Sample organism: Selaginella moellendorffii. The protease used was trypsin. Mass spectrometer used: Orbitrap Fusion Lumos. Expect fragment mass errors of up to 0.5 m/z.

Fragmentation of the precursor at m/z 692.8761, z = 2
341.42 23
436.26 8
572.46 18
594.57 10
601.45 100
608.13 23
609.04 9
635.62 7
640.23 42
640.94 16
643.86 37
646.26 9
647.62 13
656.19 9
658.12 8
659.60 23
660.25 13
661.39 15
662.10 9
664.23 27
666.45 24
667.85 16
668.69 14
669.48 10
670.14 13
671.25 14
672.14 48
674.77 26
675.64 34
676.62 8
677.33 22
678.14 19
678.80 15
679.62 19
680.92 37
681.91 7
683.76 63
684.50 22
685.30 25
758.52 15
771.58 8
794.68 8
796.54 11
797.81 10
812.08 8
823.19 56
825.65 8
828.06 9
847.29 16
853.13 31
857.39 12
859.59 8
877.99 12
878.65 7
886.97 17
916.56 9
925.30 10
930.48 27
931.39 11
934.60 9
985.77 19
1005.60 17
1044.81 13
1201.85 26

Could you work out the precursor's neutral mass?
M = (m/z − 1.00728) × 2 = 1383.738 Da.

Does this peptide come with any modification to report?
No reportable modification.

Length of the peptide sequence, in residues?
Its length is 14 residues.

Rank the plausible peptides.
VAASANLDSSKPPK (confidence 99%)

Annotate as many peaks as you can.
| m/z | ion |
|---|---|
| 341.42 | y3 |
| 436.26 | y8^2+ |
| 572.46 | y11^2+ |
| 608.13 | y12^2+ |
| 683.76 | p-H2O^2+ |
| 758.52 | y7 |
| 916.56 | b10 |
| 985.77 | y9 |
| 1044.81 | b11 |